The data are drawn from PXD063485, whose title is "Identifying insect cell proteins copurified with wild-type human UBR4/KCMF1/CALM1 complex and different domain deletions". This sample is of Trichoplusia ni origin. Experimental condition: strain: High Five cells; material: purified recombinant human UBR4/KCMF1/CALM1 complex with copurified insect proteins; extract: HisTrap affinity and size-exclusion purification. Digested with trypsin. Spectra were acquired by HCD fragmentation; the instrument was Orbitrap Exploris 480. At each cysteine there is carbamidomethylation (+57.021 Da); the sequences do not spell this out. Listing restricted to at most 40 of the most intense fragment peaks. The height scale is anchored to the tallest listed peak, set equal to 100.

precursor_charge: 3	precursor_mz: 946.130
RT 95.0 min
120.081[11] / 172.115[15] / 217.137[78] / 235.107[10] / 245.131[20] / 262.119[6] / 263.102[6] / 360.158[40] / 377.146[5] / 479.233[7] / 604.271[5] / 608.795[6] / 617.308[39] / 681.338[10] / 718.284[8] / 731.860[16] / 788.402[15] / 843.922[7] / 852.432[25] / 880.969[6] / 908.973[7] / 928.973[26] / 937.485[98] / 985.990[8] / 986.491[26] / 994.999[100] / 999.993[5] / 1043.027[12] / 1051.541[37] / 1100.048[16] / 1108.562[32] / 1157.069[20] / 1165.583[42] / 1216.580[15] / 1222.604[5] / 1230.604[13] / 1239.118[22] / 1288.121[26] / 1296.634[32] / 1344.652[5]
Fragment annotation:
617.308 y12++
681.338 y13++
731.860 y14++
788.402 y15++
852.432 y16++
908.973 y17++
937.485 y18++
994.999 y19++
1051.541 y20++
1108.562 y21++
1165.583 y22++
1239.118 y23++
1296.634 y24++
245.131 b2+
360.158 b3+
1216.580 y12-NH3+
608.795 y12-NH3++
1344.652 y13-NH3+
843.922 y16-NH3++
928.973 y18-NH3++
985.990 y19-H2O++
986.491 y19-NH3++
1043.027 y20-NH3++
1100.048 y21-NH3++
1157.069 y22-NH3++
1230.604 y23-NH3++
1288.121 y24-NH3++
718.284 b6-NH3+
217.137 a2+
235.107 int(DF-CO)
262.119 int(FN)
263.102 int(DF)
377.146 int(DFN)
120.081 immonium F
Best match: MLDFNNIN(deam)GLQLTQPATQGGYGGRRN (confidence 99%)
Calculated monoisotopic mass: 2835.3722 Da; Backbone bonds with an ion: 13 of 25; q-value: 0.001; From protein: Small ribosomal subunit protein eS17 (LOC113506555, A0A7E5WY31); Position in protein: 108-133; Order taken from the database: M1-L2, P15-N26